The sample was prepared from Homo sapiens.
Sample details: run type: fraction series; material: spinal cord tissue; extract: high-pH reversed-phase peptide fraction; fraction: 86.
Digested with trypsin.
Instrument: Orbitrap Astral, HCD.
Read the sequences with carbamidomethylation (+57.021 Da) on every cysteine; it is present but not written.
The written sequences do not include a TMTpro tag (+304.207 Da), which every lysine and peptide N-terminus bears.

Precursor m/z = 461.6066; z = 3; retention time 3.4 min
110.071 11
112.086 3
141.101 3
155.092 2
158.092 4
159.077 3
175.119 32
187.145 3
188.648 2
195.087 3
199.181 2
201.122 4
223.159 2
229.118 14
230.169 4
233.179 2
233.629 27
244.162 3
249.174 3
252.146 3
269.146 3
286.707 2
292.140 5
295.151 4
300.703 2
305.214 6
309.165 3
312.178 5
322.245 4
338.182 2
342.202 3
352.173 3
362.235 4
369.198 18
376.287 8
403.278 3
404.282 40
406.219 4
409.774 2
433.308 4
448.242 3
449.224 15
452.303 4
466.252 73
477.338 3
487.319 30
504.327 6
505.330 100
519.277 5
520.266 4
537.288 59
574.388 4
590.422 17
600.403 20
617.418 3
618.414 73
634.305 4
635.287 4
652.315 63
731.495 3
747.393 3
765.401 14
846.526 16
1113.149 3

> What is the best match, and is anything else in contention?
VTIIDAPGHR
Match confidence: near certain, 99%

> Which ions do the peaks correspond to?
505.330 (b(2)), 466.252 (y(4)), 618.414 (b(3)), 652.315 (y(6)), 537.288 (y(5)), 404.282 (b(1)), 175.119 (y(1)), 487.319 (b(2)-18), 233.629 (y(4)(2+)), 600.403 (b(3)-18), 369.198 (y(3)), 590.422 (a(3)), 846.526 (b(5)), 449.224 (y(4)-17), 765.401 (y(7)), 229.118 (int ID), 110.071 (imm(H)), 376.287 (a(1)), 305.214 (intact tag), 312.178 (y(2)), 292.140 (int PGH), 634.305 (y(6)-18), 158.092 (y(1)-17), 520.266 (y(5)-17), 635.287 (y(6)-17), 295.151 (y(2)-17), 201.122 (int ID-28), 448.242 (y(4)-18), 195.087 (int GH), 342.202 (int IID), 747.393 (y(7)-18), 731.495 (b(4)), 477.338 (a(2)), 352.173 (y(3)-17), 269.146 (y(5)(2+)), 112.086 (imm(R-17))